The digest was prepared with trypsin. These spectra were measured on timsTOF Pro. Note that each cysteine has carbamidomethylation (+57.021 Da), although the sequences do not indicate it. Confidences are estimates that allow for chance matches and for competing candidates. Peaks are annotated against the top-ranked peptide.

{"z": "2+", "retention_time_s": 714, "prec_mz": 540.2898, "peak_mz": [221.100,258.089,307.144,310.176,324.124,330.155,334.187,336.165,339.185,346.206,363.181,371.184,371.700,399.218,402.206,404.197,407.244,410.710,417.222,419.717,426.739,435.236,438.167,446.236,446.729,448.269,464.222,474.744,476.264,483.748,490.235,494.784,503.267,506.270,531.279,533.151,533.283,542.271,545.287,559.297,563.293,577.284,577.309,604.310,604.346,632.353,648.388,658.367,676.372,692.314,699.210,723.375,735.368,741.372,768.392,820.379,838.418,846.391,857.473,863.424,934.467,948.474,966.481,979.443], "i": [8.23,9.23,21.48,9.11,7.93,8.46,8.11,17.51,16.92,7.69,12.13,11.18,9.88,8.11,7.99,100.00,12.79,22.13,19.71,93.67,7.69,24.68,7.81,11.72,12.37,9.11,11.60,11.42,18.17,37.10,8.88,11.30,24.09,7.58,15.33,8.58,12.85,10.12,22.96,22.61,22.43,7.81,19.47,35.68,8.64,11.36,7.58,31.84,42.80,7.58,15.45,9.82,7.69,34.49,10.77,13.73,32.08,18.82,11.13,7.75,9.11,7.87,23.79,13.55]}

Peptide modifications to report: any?
No, nothing to report.

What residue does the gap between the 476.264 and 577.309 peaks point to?
Subtraction gives 101.045, which matches the residue mass of threonine (T) (101.048).

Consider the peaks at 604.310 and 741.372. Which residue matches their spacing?
The spacing of 137.062 matches histidine (H), whose residue mass is 137.059.

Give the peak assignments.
{"307.14": "y2", "404.20": "y3", "503.27": "y4", "604.31": "y5", "741.37": "y6", "371.18": "y6++", "838.42": "y7", "419.72": "y7++", "966.48": "y9", "483.75": "y9++", "476.26": "b5", "577.31": "b6", "676.37": "b7", "410.71": "y7-H2O++", "446.24": "y8-H2O++", "446.73": "y8-NH3++", "948.47": "y9-H2O", "474.74": "y9-H2O++", "559.30": "b6-H2O", "658.37": "b7-H2O", "448.27": "a5", "531.28": "prec-H2O++", "258.09": "internal PC", "336.17": "internal PHT", "435.24": "internal PHTV", "692.31": "internal PHTVPC"}

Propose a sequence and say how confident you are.
1) IGAPHTVPCK | 0.99